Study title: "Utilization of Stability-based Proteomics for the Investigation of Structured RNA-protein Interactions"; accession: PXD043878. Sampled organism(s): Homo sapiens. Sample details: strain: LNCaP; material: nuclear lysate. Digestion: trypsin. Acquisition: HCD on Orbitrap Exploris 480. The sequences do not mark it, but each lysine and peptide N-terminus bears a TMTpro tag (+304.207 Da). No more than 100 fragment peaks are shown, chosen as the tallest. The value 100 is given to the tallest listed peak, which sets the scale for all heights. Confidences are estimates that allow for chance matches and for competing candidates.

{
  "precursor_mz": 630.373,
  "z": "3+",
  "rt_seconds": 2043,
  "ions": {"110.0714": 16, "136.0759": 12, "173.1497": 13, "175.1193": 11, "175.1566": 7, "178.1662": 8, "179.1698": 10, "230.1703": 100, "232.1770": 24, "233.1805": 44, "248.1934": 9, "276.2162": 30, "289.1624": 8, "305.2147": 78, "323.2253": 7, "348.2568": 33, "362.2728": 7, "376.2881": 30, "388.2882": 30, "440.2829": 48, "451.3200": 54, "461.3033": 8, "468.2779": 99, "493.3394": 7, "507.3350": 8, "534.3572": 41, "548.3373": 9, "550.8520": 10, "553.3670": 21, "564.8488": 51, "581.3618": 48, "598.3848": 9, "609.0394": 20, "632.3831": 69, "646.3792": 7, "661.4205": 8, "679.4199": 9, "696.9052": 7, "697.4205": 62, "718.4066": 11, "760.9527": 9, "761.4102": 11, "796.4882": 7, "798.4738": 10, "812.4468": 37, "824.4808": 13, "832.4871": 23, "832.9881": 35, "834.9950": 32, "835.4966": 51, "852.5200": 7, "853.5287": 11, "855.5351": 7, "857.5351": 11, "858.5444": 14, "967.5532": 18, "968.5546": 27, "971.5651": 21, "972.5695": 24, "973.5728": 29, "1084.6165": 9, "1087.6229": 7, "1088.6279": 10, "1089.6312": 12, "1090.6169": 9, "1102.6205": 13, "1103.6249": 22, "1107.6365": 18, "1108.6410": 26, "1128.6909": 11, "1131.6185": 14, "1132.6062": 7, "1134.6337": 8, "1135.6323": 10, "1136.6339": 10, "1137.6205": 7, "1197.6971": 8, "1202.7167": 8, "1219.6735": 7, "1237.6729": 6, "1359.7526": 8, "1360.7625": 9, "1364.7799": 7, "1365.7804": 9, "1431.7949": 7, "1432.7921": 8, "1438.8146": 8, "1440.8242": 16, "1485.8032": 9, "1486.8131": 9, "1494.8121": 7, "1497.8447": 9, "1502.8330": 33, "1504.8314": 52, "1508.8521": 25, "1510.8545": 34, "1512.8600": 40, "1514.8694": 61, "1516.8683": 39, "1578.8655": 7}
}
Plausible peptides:
#1 YIKDYM(+15.99)K, 99%
Calculated monoisotopic mass: 1888.0950 Da; Bond coverage: 6 of 6; Neutral mass: 1888.097 Da
Assigned peaks: 468.2779 = b1, 305.2147 = tag ion, 697.4205 = y3-CH4SO, 451.3200 = y1, 564.8488 = b4^2, 440.2829 = a1, 581.3618 = b2, 534.3572 = y2-CH4SO, 812.4468 = y4-CH4SO, 553.3670 = a2, 609.0394 = p-CH4SO^3, 136.0759 = Imm-Y, 1128.6909 = b4, 507.3350 = b3^2, 646.3792 = b5^2